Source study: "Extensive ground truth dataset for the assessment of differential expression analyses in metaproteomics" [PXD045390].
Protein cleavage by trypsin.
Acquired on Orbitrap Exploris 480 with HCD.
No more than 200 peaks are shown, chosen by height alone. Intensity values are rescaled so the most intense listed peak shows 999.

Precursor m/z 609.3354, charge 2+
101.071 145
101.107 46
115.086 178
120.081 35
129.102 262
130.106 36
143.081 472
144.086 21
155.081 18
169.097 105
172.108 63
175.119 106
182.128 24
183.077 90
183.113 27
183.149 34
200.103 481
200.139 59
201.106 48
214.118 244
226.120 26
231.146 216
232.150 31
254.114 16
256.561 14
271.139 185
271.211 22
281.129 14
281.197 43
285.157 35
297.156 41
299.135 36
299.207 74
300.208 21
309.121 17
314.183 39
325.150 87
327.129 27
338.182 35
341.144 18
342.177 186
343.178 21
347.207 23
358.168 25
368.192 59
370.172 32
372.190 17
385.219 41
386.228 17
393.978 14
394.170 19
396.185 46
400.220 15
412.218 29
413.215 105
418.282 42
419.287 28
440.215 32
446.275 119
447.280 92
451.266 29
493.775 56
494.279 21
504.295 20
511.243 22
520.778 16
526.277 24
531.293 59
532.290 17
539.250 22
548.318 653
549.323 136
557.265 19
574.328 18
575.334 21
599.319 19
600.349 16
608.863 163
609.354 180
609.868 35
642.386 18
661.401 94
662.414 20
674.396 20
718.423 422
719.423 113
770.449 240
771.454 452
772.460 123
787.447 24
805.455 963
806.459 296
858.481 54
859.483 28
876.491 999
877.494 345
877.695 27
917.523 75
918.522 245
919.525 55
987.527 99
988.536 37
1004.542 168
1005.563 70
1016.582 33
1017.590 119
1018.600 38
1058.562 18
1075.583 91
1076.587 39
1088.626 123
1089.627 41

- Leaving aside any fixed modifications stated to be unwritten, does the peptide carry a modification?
  No.

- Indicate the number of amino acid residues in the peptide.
  Length: 12 residues.

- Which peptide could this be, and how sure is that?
  AAAQASGLPLYR (confidence 99%)

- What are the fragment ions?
  Q immonium 101.07
a2 115.09
b2 143.08
b2 13C 144.09
internal AQ-CO 172.11
y1 175.12
internal AQ 200.10
internal AQ 13C 201.11
b3 214.12
internal AAQ 271.14
a4 314.18
b4-NH3 325.15
y2 338.18
b4 342.18
b4 13C 343.18
a5 385.22
b5-NH3 396.19
b5 413.22
y3 451.27
y9-H2O²⁺ 493.78
y9-H2O²⁺ 13C 494.28
y4-NH3 531.29
y4 548.32
y4 13C 549.32
b7 557.27
y5 661.40
y6 718.42
y6 13C 719.42
y7-H2O 787.45
y7 805.46
y7 13C 806.46
y8-H2O 858.48
y8-H2O 13C 859.48
y8 876.49
y8 13C 877.49
y9-NH3 987.53
y9-NH3 13C 988.54
y9 1004.54
y10-NH3 1058.56
y10 1075.58
y10 13C 1076.59
Likely co-fragmented peptide: KAVFPVAGLGTR (2+), giving b2 200.14, b3 299.21, b4 446.28, y6 574.33, b8 770.45, y9 917.52, y10 1016.58